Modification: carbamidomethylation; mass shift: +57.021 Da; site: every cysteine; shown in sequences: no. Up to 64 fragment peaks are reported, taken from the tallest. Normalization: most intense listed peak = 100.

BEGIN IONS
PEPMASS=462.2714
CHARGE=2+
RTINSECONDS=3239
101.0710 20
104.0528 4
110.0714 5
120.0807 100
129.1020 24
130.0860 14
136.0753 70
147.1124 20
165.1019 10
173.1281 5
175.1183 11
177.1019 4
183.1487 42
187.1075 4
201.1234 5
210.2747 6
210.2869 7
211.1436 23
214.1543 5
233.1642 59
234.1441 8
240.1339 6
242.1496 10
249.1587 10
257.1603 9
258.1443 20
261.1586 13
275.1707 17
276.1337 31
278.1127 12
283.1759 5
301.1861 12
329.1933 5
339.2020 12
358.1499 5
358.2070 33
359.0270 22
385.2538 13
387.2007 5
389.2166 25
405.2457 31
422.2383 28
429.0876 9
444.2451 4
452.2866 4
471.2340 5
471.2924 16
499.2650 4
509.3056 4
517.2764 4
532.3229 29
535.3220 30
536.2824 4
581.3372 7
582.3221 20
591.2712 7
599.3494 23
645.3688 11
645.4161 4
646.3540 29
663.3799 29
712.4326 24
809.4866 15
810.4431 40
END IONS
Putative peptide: IFQLFQK (prob. 99%)
Calculated mass: 922.5276 Da | Error: +0.7 ppm | Protein: Dipeptidyl peptidase 3 (LOC116306260, A0A6P8IXL7) | Location: 67-73 | Residues the ladder does not order: none
Peak identities: 101.0710: Imm-Q, 120.0807: Imm-F, 129.1020: y1-H2O, 130.0860: y1-NH3, 147.1124: y1, 233.1642: a2, 257.1603: y2-H2O, 258.1443: y2-NH3, 261.1586: b2, 275.1707: y2, 389.2166: b3, 422.2383: y3, 517.2764: internal QLFQ, 535.3220: y4, 536.2824: internal FQLF, 646.3540: y5-NH3, 663.3799: y5, 810.4431: y6

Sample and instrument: The sample is from Actinia fragacea. Recorded for this sample: material: nematocysts; extract: SDT buffer protein extract, trypsin digest. The digesting enzyme was trypsin. Acquisition was done on Q Exactive HF.